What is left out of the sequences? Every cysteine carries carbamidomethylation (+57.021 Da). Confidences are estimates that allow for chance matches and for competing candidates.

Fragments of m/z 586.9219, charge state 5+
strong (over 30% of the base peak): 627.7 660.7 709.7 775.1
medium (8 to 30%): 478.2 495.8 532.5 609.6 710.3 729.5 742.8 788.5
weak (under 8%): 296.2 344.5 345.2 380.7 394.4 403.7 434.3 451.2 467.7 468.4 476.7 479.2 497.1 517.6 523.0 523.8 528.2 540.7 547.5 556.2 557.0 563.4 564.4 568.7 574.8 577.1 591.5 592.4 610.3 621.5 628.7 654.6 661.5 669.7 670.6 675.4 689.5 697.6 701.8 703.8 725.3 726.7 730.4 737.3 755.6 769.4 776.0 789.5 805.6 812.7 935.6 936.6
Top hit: QETHLPVFVDVTHSTGRRDLLLPTAK
Chance of being right: 90%
PTMs: none; Mass error: -1.5 ppm; Matched intensity: 54%; Bonds covered: 6 of 25; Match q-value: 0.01
Peaks accounted for: {"709.7": "y19+++", "775.1": "y21+++", "627.7": "y17+++", "660.7": "y18+++", "742.8": "y20+++", "478.2": "b4-H2O", "788.5": "b7-NH3", "755.6": "y7", "789.5": "b7-NH3 isotope"}

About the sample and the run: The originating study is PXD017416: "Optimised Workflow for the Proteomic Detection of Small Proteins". The sample is from Bacillus subtilis subsp. subtilis str. 168. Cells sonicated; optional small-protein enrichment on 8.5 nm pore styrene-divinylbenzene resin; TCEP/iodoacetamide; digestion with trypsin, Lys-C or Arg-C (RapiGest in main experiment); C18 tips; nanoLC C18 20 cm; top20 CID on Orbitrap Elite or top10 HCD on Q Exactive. Conditions of this sample: strain: 168 trp+; material: cells (intracellular proteins); extract: Lys-C digest; method: LTQ Orbitrap Elite, CID. The protease used was trypsin. Dissociation method: CID. Fragments were measured at unit resolution, so match them within 0.5 m/z.